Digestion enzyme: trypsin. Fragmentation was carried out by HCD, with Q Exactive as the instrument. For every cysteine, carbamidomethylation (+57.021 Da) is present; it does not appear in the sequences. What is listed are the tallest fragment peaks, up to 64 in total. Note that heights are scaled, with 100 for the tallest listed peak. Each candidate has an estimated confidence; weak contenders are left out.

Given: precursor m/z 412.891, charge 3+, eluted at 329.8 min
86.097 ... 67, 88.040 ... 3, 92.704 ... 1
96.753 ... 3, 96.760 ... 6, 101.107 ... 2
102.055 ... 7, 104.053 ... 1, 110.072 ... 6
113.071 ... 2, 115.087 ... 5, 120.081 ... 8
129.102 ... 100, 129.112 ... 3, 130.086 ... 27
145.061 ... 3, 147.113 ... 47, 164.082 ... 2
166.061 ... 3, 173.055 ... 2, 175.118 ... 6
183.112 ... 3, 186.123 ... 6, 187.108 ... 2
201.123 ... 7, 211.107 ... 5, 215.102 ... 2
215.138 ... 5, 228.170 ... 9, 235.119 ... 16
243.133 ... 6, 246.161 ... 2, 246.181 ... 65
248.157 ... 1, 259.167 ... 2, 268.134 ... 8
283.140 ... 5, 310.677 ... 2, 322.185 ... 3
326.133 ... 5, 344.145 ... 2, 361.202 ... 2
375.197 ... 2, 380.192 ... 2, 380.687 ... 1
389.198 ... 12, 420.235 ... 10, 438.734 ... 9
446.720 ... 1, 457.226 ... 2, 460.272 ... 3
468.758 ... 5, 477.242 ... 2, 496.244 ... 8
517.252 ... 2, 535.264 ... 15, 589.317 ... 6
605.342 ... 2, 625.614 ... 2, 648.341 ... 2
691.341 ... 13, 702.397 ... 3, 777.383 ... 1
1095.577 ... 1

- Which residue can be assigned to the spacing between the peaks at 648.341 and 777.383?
  A difference of 129.042 is observed; it matches glutamate (E), residue mass 129.043.

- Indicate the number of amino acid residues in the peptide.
  Length: 11 residues.

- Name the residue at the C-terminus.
  That is lysine (K).

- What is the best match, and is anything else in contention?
  N[Deamidated]GKPHIEVDVK, almost certain, 99%

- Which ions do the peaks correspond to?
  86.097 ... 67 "Imm-L/I", 88.040 ... 3 "a1", 92.704 ... 1 "unassigned"
96.753 ... 3 "unassigned", 96.760 ... 6 "unassigned", 101.107 ... 2 "Imm-K"
102.055 ... 7 "Imm-E", 104.053 ... 1 "unassigned", 110.072 ... 6 "Imm-H"
113.071 ... 2 "unassigned", 115.087 ... 5 "unassigned", 120.081 ... 8 "unassigned"
129.102 ... 100 "y1-H2O", 129.112 ... 3 "unassigned", 130.086 ... 27 "y1-NH3"
145.061 ... 3 "a2", 147.113 ... 47 "y1", 164.082 ... 2 "unassigned"
166.061 ... 3 "unassigned", 173.055 ... 2 "b2", 175.118 ... 6 "unassigned"
183.112 ... 3 "unassigned", 186.123 ... 6 "GK internal", 187.108 ... 2 "VD-CO internal"
201.123 ... 7 "unassigned", 211.107 ... 5 "unassigned", 215.102 ... 2 "VD internal"
215.138 ... 5 "IE-CO internal", 228.170 ... 9 "y2-H2O", 235.119 ... 16 "PH internal"
243.133 ... 6 "IE internal", 246.161 ... 2 "unassigned", 246.181 ... 65 "y2"
248.157 ... 1 "unassigned", 259.167 ... 2 "unassigned", 268.134 ... 8 "b5^2"
283.140 ... 5 "b3-H2O", 310.677 ... 2 "unassigned", 322.185 ... 3 "unassigned"
326.133 ... 5 "EVD-H2O internal", 344.145 ... 2 "EVD internal", 361.202 ... 2 "y3"
375.197 ... 2 "unassigned", 380.192 ... 2 "b4-H2O", 380.687 ... 1 "b7-NH3^2"
389.198 ... 12 "b7^2", 420.235 ... 10 "y7^2", 438.734 ... 9 "b8^2"
446.720 ... 1 "unassigned", 457.226 ... 2 "IEVD internal", 460.272 ... 3 "y4"
468.758 ... 5 "y8^2", 477.242 ... 2 "PHIE internal", 496.244 ... 8 "b9^2"
517.252 ... 2 "b5-H2O", 535.264 ... 15 "b5", 589.317 ... 6 "y5"
605.342 ... 2 "unassigned", 625.614 ... 2 "unassigned", 648.341 ... 2 "b6"
691.341 ... 13 "PHIEVD internal", 702.397 ... 3 "y6", 777.383 ... 1 "b7"
1095.577 ... 1 "unassigned"

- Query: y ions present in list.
  y1, y2, y3, y4, y5, y6, y7 and y8.

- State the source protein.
  Endoplasmic reticulum chaperone BIP (TRIADDRAFT_63625, B3RNC0, Trichoplax adhaerens), residues 125 to 135.

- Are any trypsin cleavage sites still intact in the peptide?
  No site was missed.